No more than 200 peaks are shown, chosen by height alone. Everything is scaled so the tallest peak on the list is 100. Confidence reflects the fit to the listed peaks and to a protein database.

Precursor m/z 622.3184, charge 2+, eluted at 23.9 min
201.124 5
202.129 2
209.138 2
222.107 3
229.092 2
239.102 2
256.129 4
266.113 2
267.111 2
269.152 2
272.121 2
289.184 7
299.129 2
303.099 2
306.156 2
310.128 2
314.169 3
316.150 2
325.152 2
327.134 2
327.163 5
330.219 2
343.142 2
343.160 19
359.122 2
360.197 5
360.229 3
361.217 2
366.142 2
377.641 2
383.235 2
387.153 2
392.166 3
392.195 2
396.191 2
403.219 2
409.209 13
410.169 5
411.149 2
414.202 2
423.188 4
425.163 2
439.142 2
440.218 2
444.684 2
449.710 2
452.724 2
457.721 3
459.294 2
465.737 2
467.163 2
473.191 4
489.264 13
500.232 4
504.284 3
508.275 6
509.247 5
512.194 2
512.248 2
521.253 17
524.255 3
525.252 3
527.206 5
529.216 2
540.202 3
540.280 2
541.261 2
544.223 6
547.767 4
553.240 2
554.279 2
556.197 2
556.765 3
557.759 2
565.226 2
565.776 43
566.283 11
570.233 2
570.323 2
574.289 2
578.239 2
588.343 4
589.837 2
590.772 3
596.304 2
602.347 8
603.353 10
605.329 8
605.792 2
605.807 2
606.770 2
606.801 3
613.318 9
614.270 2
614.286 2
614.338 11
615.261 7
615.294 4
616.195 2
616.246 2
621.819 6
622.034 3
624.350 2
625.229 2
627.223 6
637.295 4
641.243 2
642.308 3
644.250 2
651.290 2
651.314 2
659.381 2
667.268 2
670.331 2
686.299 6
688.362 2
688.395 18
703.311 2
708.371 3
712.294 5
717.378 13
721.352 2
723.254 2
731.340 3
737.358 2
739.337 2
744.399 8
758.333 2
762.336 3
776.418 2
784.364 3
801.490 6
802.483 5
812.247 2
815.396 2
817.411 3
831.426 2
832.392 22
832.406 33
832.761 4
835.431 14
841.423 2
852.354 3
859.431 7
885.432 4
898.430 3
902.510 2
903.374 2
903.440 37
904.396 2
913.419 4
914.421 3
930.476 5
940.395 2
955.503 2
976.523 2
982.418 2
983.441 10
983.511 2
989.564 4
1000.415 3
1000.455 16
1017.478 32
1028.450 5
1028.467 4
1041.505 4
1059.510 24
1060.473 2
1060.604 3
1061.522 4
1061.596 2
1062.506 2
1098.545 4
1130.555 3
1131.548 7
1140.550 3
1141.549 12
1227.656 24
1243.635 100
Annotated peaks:
mz,ion
1243.635,precursor
565.776,y10^2
1059.510,y9
521.253,y9-H2O^2
835.431,b8
409.209,y3
566.283,y10^2 M+1
613.318,precursor-H2O^2
744.399,y6
859.431,y7
508.275,y4
930.476,y8
637.295,b6
500.232,b5
1041.505,y9-H2O
314.169,b3
1130.555,y10
817.411,b8-H2O
556.765,y10-H2O^2
387.153,int(AEAD)
465.737,y8^2
841.423,y7-H2O
272.121,int(AEA)
Proposed sequence: LAEADHVVFDK
Assignment confidence: 99%
Alternatives: none
Monoisotopic mass: 1242.6245 Da
Mass error: -1.8 ppm
Matched intensity: 30%
Bond coverage: 8 of 10
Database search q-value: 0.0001
Neutral mass: 1242.622 Da

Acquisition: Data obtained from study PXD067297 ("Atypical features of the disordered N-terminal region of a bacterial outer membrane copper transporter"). The material is from Caulobacter vibrioides NA1000. The sample: strain: NA1000; medium: PYE. Proteolysis: trypsin. The experiment used timsTOF Pro as its mass spectrometer.